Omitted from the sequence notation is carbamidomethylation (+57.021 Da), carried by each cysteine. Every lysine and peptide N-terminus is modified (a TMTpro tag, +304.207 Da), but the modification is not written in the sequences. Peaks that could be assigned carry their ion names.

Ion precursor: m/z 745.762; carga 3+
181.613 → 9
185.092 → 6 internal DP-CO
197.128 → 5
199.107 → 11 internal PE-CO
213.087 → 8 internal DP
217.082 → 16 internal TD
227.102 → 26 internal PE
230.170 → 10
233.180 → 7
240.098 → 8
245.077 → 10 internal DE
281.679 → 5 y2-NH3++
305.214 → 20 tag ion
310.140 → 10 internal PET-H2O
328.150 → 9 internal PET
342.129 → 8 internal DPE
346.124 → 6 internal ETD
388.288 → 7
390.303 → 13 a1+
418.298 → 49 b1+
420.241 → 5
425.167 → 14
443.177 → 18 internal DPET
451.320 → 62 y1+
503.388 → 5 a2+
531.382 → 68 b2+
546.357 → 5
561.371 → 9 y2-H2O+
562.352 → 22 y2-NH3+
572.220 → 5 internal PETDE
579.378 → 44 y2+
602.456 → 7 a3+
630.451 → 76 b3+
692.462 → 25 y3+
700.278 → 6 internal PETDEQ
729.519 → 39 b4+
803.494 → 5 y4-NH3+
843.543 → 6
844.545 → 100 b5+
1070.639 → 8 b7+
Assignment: LLVVDPETDEQLQK
Confidence in the match: 99%
Modifications: only the fixed ones
Share of listed intensity explained: 90%
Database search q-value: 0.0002
From protein: Na(+)/H(+) exchange regulatory cofactor NHE-RF1 (NHERF1, O14745)
Position in protein: 88-101
Species: Homo sapiens
Observed mass: 2234.264 Da

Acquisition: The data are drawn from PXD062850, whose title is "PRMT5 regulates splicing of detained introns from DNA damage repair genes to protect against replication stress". Species: Homo sapiens. Urea lysis, reduction and alkylation, chloroform-methanol precipitation, LysC/trypsin digestion, TMT labelling, basic pH reversed-phase fractionation (96 concatenated to 24, 12 analysed), LC-MS/MS on Orbitrap Eclipse. enzyme=trypsin. Fragment spectra were generated by HCD and measured on Orbitrap Eclipse.